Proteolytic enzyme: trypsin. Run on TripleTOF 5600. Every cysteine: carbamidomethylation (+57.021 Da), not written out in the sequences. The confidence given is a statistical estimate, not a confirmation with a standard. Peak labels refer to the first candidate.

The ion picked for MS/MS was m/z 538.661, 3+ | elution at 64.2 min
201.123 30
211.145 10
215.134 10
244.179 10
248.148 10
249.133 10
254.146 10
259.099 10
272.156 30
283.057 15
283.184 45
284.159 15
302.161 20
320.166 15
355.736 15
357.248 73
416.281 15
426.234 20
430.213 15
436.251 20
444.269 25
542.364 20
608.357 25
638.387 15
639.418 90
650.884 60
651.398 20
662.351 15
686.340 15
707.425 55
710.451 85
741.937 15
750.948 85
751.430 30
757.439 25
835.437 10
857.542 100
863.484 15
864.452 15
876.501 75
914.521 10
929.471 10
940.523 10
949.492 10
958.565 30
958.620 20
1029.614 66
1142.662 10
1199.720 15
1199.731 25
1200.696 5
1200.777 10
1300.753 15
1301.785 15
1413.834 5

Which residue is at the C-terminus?
That is lysine (K).

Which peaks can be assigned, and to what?
201.123 -> b2, 211.145 -> internal-PL, 355.736 -> y7++, 357.248 -> y3, 542.364 -> y5, 638.387 -> b7-H2O, 639.418 -> y6, 650.884 -> y13++, 707.425 -> y14++, 710.451 -> y7, 741.937 -> y15-H2O++, 750.948 -> y15++, 757.439 -> b8, 958.565 -> y9, 1029.614 -> y10, 1199.720 -> y12, 1300.753 -> y13, 1413.834 -> y14

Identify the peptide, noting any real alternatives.
ISITGLATFAPGKPLK (confident, 99%)

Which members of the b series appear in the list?
b2 and b8.

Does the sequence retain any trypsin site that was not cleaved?
No, none.

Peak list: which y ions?
y3, y5, y6, y7, y9, y10, y12, y13, y14 and y15.

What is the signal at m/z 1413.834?
m/z 1413.834, ion y14, the last 14 residues (ITGLATFAPGKPLK), charge 1+.